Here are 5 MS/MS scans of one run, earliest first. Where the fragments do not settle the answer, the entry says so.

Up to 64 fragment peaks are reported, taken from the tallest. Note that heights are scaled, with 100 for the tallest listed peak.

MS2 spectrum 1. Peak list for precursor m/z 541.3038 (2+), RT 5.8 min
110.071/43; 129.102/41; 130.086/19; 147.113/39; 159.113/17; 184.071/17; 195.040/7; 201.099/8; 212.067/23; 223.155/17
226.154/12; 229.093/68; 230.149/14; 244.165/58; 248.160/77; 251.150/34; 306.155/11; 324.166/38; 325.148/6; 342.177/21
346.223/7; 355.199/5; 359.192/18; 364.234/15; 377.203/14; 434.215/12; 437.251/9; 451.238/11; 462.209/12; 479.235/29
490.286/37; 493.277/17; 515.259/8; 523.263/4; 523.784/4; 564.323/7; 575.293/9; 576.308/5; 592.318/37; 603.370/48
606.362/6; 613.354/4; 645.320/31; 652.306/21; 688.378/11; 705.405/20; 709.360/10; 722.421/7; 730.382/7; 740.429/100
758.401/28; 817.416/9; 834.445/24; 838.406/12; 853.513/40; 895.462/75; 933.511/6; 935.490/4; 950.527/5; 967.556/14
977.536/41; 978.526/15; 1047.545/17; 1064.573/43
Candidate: not identified

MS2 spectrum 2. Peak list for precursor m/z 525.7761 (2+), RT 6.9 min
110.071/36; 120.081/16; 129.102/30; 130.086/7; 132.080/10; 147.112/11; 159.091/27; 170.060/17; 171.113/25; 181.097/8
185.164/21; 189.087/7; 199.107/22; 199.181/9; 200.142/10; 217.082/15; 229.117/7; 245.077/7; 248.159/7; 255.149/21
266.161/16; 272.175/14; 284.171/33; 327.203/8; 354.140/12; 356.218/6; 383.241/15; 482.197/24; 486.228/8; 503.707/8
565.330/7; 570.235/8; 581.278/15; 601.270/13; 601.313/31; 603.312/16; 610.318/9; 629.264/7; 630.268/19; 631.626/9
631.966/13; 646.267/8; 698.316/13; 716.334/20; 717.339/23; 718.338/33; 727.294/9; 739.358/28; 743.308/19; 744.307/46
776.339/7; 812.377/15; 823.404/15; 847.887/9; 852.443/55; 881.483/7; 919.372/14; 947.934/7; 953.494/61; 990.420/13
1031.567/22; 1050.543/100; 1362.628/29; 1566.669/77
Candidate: unknown
A peptide near this m/z would explain some peaks: SEHQFNIDSMVHK [z=3] - 147.112: y1, 217.082: b2, 284.171: y2, 354.140: b3, 383.241: y3, 482.197: b4, 601.313: y5, 629.264: b5, 743.308: b6

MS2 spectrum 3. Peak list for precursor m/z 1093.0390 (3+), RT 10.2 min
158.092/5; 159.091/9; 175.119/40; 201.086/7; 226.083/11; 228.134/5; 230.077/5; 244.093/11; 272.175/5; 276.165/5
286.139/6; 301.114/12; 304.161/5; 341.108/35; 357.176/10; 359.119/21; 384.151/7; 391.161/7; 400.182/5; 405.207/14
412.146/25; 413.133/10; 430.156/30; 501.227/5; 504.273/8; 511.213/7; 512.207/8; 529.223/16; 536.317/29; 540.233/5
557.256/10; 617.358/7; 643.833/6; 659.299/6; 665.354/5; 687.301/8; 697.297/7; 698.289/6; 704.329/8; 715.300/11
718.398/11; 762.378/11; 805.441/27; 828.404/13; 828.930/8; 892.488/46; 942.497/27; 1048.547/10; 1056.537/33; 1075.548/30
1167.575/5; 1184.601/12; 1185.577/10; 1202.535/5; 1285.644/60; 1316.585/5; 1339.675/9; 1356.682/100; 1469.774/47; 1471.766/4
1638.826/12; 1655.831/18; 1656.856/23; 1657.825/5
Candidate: unassigned

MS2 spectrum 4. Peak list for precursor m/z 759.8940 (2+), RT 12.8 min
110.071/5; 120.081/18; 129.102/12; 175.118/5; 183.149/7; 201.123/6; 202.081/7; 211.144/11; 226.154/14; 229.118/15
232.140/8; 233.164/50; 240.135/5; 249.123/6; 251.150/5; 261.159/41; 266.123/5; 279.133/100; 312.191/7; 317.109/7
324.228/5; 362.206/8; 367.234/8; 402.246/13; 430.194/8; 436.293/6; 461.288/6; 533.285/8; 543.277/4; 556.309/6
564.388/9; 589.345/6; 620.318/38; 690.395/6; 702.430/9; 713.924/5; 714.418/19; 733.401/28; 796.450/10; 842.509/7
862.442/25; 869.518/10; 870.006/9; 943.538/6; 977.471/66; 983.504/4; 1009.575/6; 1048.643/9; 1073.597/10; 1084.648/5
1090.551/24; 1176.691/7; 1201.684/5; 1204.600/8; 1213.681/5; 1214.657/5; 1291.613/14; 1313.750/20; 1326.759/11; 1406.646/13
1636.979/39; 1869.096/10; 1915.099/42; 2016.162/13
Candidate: unidentified

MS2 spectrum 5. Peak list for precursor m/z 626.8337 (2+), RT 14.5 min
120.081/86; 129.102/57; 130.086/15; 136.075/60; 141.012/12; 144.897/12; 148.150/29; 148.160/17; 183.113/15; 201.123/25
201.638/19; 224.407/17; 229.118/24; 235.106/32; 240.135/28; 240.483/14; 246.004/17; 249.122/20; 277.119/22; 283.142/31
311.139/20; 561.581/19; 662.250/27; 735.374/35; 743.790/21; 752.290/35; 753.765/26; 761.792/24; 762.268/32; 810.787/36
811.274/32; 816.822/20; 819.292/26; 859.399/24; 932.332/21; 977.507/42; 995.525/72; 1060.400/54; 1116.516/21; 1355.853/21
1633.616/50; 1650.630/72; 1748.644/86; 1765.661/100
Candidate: unidentified

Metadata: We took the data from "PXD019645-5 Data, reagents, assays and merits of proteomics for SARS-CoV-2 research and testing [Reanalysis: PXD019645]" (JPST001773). enzyme=trypsin. For these measurements the instrument was Orbitrap Fusion Lumos.